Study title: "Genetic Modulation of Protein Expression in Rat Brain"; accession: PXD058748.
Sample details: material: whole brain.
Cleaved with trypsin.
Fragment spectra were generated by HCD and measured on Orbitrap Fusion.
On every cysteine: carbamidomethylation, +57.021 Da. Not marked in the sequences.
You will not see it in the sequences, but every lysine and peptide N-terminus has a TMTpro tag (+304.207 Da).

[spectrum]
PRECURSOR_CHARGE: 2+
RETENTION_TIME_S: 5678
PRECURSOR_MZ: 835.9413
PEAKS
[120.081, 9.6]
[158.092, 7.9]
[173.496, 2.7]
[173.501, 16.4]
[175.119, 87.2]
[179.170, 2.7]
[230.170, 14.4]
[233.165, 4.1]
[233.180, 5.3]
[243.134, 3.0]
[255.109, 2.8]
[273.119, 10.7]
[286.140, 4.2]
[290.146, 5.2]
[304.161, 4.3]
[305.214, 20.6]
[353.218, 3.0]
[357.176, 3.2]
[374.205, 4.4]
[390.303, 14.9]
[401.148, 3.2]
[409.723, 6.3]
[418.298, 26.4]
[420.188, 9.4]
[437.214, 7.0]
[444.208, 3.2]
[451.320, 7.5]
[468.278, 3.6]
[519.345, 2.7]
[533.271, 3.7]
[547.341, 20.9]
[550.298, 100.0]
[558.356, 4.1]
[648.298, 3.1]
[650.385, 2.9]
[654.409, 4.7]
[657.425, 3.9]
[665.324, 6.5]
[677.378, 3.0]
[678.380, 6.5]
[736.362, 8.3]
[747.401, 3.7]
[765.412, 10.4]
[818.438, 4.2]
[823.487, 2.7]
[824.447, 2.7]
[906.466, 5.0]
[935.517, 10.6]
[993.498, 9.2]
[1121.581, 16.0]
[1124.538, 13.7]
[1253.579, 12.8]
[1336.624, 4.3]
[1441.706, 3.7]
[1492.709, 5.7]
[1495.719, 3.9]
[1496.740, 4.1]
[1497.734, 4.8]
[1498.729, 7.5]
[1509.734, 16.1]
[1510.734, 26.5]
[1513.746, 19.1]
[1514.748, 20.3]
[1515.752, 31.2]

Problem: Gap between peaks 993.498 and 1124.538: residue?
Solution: Gap of 131.040 observed, consistent with residue mass 131.040 for methionine (M).

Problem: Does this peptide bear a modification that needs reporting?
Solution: Negative.

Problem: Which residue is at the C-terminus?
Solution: It is arginine (R).

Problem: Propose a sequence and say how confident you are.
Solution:
  LEMSAVADIFDR - 0.99

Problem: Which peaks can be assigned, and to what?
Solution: 120.081 = immonium F, 158.092 = y(1)-NH3+, 175.119 = y(1)+, 273.119 = y(2)-NH3+, 286.140 = internal VAD, 290.146 = y(2)+, 305.214 = whole tag, 357.176 = internal AVAD, 390.303 = a(1)+, 418.298 = b(1)+, 420.188 = y(3)-NH3+, 437.214 = y(3)+, 519.345 = a(2)+, 533.271 = y(4)-NH3+, 547.341 = b(2)+, 550.298 = y(4)+, 648.298 = y(5)-NH3+, 650.385 = a(3)+, 665.324 = y(5)+, 678.380 = b(3)+, 736.362 = y(6)+, 747.401 = b(4)-H2O+, 765.412 = b(4)+, 818.438 = b(5)-H2O+, 906.466 = y(8)+, 935.517 = b(6)+, 993.498 = y(9)+, 1121.581 = b(8)+, 1124.538 = y(10)+, 1253.579 = y(11)+

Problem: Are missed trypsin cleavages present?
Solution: No missed sites.

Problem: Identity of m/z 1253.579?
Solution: The annotation at m/z 1253.579 is y(11)+, which stands for the last 11 residues (EMSAVADIFDR), charge 1+.